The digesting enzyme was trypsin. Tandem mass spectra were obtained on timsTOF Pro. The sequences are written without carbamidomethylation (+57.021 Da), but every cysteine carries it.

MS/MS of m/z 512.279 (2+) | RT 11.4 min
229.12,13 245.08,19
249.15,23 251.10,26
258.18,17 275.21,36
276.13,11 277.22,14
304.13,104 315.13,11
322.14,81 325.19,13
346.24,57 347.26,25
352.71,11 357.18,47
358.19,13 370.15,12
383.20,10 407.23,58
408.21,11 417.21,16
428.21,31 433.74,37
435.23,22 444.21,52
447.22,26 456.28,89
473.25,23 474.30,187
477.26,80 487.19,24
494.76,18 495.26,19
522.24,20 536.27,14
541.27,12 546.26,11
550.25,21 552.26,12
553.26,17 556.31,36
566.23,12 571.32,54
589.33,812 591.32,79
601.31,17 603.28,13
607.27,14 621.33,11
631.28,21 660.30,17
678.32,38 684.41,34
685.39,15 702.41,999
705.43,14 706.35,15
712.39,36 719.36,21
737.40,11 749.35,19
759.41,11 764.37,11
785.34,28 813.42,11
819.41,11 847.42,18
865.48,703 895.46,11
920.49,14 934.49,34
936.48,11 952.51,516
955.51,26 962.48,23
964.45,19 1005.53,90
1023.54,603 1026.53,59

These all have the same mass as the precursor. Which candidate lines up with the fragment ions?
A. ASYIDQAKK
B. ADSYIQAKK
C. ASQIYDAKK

Choice A (ASYIDQAKK).

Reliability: almost certain
Matched peaks: 275.21 y2, 346.24 y3, 474.30 y4, 589.33 y5, 702.41 y6, 865.48 y7, 952.51 y8, 322.14 b3, 435.23 b4, 550.25 b5, 678.32 b6, 749.35 b7, 258.18 y2-NH3, 571.32 y5-H2O, 684.41 y6-H2O, 685.39 y6-NH3, 934.49 y8-H2O, 304.13 b3-H2O, 417.21 b4-H2O, 660.30 b6-H2O, 407.23 a4, 229.12 int(ID), 251.10 int(SY), 357.18 int(IDQ)